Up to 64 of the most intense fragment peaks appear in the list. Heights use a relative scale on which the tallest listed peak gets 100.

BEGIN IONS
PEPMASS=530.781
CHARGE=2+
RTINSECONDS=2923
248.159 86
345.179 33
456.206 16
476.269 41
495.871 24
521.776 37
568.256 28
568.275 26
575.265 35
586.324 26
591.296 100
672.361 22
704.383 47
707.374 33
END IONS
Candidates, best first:
- QDLIDIDTK, 99%
Elemental formula: C45H77N11O18 | From protein: UDP-N-acetylglucosamine--N-acetylmuramyl-(pentapeptide) pyrophosphoryl-undecaprenol N-acetylglucosamine transferase (murG, A5FIY3) | Protein positions: 169-177 | Order not fixed by the main ion series: Q1-L3, I6-D7, T8-K9
Peaks accounted for:
ion	m/z
y2	248.159
y3-H2O	345.179
y4	476.269
p-H2O++	521.776
b5-NH3	568.256
y5	591.296
y6	704.383

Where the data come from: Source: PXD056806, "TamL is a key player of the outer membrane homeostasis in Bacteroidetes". Sampled organism(s): Flavobacterium johnsoniae. Sample details: medium: CYE medium. Cleavage enzyme: trypsin. Analysis was carried out on timsTOF Pro.